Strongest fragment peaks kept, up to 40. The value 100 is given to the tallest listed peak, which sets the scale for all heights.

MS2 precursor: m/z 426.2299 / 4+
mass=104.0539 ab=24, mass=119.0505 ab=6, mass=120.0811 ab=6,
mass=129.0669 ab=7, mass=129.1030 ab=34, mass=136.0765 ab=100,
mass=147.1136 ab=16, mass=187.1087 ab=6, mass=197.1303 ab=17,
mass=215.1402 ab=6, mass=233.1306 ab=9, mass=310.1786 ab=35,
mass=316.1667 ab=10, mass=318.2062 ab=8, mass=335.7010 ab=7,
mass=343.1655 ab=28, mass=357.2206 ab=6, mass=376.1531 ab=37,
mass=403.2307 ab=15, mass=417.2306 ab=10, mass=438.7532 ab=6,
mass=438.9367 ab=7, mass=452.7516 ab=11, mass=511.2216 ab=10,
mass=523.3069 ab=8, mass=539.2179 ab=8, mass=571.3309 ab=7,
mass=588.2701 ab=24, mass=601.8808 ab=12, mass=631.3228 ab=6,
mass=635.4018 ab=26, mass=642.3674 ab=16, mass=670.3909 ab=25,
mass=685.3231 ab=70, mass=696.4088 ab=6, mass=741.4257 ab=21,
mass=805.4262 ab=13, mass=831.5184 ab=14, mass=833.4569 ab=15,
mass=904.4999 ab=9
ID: KKAGADVYALPYDYK
Confidence: firm, 99%
Modified residues: none
Molecular formula: C80H120N18O23
Monoisotopic mass: 1700.8774 Da
Explained intensity: 62%
Bond coverage: 8 of 14
Neutral mass: 1700.890 Da
Residues the ladder does not order: A3-V7, Y12-D13
Matched peaks:
136.0765	imm. Y
685.3231	y5
376.1531	internal PYD
310.1786	y2
129.1030	b2^2
343.1655	y5^2
670.3909	b7
588.2701	y4
147.1136	y1
833.4569	b8
452.7516	b9^2
417.2306	b8^2
904.4999	b9
539.2179	internal PYDY
129.0669	internal AG
335.7010	b7^2

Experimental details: Experimental condition: material: cells; genotype: wild type; treatment: electron donor: ethanol; dose: 20 mM; medium: sulfate basal medium with cobalt and vitamin B12; time: mid-exponential phase. Digest: trypsin. Fragmentation by HCD; spectra measured on Orbitrap Exploris 480.